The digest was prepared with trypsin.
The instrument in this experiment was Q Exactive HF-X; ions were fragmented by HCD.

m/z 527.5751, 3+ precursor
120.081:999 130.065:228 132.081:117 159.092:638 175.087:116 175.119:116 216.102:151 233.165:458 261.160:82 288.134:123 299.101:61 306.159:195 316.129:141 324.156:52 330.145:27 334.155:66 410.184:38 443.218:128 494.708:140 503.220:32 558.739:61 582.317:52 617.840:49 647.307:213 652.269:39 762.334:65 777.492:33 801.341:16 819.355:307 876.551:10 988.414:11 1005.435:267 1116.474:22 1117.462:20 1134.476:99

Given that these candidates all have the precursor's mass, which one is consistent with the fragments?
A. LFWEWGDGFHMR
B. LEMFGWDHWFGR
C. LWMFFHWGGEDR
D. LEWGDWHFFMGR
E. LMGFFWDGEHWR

A, peptide LFWEWGDGFHMR.

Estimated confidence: 0.99
Matched peaks:
m/z 175.119: y1
m/z 306.159: y2
m/z 443.218: y3
m/z 647.307: y5
m/z 324.156: y5(2+)
m/z 762.334: y6
m/z 819.355: y7
m/z 410.184: y7(2+)
m/z 1005.435: y8
m/z 503.220: y8(2+)
m/z 1134.476: y9
m/z 261.160: b2
m/z 801.341: y7-18
m/z 988.414: y8-17
m/z 494.708: y8-17(2+)
m/z 1116.474: y9-18
m/z 558.739: y9-18(2+)
m/z 652.269: y10-17(2+)
m/z 233.165: a2
m/z 288.134: int WE-28
m/z 316.129: int WE
m/z 334.155: int FW
m/z 120.081: imm F
m/z 159.092: imm W